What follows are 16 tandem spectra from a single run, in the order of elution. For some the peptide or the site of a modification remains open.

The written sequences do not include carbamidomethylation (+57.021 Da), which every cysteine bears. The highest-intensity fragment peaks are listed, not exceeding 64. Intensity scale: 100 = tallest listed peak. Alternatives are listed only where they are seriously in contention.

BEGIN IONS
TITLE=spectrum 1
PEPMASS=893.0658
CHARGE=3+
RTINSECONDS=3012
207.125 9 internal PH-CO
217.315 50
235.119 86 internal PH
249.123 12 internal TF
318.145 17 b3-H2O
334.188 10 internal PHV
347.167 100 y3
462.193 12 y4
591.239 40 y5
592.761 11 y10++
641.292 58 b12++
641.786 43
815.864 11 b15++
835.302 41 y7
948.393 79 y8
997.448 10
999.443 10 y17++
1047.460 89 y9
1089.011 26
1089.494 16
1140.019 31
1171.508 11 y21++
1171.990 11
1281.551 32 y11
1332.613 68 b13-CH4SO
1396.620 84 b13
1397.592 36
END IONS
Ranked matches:
- STFTGADNIAM(ox)RDPHVIEDEN(deam)GDR (confidence 90%)
Explained intensity: 78%
Bond coverage: 11 of 23

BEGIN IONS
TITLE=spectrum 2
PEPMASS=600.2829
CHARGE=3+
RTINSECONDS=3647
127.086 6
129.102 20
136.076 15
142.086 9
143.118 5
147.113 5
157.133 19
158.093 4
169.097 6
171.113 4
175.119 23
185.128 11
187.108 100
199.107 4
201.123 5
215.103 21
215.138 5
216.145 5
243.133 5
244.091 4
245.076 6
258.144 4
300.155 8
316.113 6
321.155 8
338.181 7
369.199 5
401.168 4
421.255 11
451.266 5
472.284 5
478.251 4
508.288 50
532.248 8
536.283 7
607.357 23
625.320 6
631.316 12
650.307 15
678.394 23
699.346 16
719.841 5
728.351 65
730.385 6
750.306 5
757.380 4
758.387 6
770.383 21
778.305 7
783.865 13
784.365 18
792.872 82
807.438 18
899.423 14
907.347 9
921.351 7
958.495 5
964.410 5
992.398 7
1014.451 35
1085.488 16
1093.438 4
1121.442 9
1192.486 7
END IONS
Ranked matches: not identified

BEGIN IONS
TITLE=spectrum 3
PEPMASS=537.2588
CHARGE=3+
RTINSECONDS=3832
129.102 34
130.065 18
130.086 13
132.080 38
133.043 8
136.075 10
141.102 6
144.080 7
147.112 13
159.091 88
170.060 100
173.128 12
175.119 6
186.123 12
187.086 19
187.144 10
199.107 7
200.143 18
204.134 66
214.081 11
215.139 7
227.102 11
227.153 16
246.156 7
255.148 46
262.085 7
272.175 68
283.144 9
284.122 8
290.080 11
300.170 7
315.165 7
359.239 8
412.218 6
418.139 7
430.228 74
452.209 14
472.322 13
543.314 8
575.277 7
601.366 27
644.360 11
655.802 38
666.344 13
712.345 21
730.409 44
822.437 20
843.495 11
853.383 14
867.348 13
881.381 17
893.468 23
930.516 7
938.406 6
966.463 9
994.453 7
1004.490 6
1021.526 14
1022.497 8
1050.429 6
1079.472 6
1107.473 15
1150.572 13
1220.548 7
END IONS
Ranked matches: no reliable match

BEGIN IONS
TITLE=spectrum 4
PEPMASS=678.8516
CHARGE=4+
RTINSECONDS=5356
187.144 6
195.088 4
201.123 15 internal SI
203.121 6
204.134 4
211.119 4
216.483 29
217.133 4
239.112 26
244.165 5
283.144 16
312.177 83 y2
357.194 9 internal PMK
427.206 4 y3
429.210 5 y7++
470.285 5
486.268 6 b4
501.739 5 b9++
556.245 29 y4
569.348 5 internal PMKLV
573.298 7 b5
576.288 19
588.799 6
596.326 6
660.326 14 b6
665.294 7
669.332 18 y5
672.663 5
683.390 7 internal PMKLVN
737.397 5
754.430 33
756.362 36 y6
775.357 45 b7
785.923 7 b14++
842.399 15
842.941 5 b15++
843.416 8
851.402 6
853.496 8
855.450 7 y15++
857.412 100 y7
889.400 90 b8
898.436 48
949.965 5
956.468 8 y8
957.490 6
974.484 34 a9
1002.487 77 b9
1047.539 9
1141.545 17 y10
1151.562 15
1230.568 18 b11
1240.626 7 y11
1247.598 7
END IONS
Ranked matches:
- RESISSDNIPMKLVNAVTSIEDHR as its M+1 isotope (confidence 99%)
Explained intensity: 68%
Bond coverage: 17 of 23

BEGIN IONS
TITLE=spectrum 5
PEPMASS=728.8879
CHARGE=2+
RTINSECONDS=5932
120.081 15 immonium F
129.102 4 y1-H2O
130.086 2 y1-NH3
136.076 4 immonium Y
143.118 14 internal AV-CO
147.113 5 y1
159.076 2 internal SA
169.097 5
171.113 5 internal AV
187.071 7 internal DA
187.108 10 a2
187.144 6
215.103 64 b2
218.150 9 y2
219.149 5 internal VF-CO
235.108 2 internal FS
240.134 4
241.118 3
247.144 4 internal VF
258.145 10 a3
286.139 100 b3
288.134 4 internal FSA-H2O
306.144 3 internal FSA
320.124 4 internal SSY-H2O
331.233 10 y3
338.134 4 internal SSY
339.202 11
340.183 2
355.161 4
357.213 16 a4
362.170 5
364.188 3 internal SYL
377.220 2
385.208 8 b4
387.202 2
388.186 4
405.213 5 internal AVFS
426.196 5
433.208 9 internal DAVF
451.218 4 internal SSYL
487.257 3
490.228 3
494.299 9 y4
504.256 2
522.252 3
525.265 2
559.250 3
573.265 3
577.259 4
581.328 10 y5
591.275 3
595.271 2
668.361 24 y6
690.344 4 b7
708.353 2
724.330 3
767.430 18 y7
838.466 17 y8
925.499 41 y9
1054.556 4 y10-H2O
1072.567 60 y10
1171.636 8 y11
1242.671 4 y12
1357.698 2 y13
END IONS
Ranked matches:
- VDAVFSAVSSYLAK (confidence 99%)
Explained intensity: 86%
Bond coverage: 13 of 13
Specificity: one end was not made by the enzyme

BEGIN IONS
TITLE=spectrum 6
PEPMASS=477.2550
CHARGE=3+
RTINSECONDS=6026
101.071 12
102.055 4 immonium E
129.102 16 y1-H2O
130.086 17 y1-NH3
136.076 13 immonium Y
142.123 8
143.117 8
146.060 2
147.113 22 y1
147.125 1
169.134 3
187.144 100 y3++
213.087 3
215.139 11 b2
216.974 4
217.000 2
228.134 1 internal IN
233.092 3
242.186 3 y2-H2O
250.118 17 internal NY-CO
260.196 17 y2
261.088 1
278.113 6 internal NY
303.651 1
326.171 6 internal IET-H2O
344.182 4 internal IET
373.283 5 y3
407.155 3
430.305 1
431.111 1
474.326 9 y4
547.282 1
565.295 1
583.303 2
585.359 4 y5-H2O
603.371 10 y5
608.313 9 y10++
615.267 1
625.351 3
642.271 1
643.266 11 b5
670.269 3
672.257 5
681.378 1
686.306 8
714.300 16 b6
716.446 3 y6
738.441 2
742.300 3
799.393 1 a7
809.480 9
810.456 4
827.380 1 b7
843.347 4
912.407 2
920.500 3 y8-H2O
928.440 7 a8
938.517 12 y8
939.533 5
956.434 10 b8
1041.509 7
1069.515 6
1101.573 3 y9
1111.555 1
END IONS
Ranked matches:
- TINYEAIETLLK, carrying a sodium ion in place of a proton (+21.982 Da) at an undetermined site (confidence 90%)

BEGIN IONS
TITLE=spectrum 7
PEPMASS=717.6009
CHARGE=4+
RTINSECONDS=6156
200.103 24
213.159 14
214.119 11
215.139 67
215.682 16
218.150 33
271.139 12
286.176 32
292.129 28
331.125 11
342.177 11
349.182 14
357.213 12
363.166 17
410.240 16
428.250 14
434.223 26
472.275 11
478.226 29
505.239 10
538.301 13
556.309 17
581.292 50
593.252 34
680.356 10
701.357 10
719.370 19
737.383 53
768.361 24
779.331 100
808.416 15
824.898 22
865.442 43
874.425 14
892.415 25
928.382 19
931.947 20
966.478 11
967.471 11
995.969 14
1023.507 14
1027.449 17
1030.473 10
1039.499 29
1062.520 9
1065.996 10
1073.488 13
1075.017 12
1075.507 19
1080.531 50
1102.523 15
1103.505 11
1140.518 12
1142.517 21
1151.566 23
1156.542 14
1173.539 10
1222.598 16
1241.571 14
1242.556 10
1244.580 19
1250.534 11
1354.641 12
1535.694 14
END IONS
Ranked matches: not identified

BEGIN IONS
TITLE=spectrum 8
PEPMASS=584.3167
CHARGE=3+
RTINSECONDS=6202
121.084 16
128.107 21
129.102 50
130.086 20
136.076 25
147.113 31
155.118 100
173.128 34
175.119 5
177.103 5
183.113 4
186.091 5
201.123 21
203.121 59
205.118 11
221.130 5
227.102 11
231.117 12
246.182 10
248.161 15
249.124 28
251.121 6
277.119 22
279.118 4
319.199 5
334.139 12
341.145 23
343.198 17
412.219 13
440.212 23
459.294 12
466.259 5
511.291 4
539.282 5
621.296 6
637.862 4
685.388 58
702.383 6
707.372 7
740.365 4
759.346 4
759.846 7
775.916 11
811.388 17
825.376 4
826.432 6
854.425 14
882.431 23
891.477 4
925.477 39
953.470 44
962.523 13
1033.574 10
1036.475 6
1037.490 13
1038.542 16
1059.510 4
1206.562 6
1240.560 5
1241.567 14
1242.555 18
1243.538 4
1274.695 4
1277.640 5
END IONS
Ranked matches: no peptide assigned

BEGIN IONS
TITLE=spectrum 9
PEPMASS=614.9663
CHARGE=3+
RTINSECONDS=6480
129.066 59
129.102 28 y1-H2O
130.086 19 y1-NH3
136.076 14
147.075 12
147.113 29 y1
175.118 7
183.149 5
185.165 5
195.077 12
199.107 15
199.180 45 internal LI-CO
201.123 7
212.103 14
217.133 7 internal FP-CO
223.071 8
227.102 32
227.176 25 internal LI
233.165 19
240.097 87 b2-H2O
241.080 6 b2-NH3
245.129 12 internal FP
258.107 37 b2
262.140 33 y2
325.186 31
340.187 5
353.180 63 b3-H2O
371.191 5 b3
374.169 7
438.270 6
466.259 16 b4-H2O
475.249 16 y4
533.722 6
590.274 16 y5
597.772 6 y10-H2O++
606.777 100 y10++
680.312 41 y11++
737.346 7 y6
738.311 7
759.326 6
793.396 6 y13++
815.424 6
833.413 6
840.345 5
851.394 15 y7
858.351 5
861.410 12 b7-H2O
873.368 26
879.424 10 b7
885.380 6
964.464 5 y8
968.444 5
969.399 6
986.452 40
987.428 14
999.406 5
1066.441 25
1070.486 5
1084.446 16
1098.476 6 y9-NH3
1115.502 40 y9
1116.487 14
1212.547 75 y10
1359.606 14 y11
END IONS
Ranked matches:
- EQLIFPEINFDNVDK, carrying a sodium ion in place of a proton (+21.982 Da) at an undetermined site (confidence 90%)

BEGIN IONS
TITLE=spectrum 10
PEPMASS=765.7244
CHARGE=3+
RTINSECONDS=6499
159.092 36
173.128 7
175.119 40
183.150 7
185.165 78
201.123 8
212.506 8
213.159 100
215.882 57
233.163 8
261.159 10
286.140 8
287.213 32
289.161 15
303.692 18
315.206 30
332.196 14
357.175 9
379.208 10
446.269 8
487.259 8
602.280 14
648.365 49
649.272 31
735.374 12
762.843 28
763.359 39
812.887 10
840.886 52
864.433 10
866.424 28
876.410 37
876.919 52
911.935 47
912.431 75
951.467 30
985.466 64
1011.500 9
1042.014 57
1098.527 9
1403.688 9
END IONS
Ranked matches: unassigned

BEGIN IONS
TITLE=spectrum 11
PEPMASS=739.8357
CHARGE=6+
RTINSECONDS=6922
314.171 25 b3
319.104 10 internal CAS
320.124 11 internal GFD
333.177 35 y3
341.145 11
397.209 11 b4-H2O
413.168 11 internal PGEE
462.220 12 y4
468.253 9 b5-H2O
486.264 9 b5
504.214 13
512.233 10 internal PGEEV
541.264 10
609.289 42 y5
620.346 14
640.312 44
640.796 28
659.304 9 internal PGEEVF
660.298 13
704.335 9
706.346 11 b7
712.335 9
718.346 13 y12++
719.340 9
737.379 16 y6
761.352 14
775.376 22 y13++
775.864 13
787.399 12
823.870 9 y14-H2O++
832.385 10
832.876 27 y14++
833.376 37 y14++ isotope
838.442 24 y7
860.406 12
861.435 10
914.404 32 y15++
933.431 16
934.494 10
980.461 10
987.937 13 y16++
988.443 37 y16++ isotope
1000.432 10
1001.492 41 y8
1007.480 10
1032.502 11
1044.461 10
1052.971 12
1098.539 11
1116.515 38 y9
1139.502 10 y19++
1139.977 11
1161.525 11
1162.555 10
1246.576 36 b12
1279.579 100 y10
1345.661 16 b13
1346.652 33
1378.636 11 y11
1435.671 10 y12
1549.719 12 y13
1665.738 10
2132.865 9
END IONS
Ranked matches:
- AIETAGYKPGEEVFLGFDCASSEFYDNGVYDYTKFEGEK as its M+1 isotope (confidence 99%)
Explained intensity: 63%
Bond coverage: 20 of 38

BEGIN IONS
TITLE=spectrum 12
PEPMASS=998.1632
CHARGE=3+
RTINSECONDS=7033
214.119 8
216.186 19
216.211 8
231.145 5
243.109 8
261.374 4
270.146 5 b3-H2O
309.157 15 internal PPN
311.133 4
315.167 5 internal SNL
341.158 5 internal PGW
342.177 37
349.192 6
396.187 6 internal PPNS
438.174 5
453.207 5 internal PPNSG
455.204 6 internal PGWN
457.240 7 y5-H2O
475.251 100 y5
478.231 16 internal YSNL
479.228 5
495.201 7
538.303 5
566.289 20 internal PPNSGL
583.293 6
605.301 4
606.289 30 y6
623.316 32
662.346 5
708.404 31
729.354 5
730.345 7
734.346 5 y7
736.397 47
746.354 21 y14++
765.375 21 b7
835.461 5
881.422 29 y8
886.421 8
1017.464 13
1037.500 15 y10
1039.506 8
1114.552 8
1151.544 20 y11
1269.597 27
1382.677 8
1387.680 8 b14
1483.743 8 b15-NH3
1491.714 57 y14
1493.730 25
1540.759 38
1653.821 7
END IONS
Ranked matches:
- VSTYSNLPPNSGLGIPGWNGVFQMPGSSK as its M+1 isotope (confidence 90%)
Explained intensity: 50%
Bond coverage: 9 of 28

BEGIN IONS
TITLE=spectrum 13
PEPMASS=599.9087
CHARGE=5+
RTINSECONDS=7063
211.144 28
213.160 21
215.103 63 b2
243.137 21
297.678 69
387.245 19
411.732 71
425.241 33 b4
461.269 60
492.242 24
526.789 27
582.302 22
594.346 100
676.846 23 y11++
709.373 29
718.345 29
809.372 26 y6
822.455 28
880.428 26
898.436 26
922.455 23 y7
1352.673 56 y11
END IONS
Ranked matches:
- DVLPIIENFDTQEKPFSVLEDKFDR as its M+1 isotope (confidence 55%)

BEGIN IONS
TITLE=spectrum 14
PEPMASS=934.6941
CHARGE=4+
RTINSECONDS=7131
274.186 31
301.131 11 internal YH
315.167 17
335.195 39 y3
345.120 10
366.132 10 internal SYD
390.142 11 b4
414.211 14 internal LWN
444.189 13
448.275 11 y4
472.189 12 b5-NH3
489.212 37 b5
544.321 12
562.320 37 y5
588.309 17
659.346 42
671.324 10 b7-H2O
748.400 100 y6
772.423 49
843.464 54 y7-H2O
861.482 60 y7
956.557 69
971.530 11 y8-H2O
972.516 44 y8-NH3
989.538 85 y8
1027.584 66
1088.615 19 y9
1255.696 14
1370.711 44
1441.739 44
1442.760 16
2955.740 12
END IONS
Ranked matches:
- SMGNVSIMLNNQWYHYSQSYDQVQLWNLTSK as its M+1 isotope (confidence 80%)

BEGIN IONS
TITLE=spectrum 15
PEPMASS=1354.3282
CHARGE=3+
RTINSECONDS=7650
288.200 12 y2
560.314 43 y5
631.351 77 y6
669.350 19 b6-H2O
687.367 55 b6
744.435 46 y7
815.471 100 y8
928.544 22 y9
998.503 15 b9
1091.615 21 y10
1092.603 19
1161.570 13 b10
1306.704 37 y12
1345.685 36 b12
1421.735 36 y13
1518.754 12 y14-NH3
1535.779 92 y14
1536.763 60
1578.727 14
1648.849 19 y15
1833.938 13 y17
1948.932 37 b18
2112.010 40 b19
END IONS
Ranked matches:
- KQETSIPDVYAIGDCATVYDNAINDTNYIALASNALR as its M+1 isotope (confidence 99%)
Explained intensity: 89%
Bond coverage: 18 of 36

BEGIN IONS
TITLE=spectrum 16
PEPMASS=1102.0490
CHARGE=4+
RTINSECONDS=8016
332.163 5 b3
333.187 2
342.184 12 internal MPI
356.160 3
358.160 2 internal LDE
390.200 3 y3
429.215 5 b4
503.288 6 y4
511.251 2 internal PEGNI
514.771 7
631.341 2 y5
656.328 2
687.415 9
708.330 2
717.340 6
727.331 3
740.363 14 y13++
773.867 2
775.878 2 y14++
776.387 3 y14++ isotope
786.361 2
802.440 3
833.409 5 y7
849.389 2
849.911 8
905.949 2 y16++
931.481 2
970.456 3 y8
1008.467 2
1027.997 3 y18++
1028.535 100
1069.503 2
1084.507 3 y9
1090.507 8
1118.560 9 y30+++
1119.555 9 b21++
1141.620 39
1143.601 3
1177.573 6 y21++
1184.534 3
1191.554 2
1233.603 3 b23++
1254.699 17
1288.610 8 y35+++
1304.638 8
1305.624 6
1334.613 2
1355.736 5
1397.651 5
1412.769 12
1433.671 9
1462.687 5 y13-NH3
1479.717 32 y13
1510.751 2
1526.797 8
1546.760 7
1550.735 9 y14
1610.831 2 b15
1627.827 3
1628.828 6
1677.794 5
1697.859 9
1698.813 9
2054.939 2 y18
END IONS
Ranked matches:
- TVMPIPEGNITDKDVDNVLAN(deam)LDEIFAPGQLNHSDQINEK (confidence 50%)
- TVMPIPEGNITDKDVDNVLANLDEIFAPGQLNHSDQINEK as its M+1 isotope (confidence 30%)
- TVMPIPEGNITDKDVDN(deam)VLANLDEIFAPGQLNHSDQINEK (confidence 5%)

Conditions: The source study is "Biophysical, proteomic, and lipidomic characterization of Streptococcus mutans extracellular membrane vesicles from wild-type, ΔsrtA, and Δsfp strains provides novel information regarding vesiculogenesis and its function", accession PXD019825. The material is from Streptococcus mutans serotype C. Sample details: material: cytoplasmic membrane; medium: Terleckyj defined medium; genotype: srtA deletion. The peptides come from proteins digested with trypsin. The mass spectrometer was Q Exactive HF.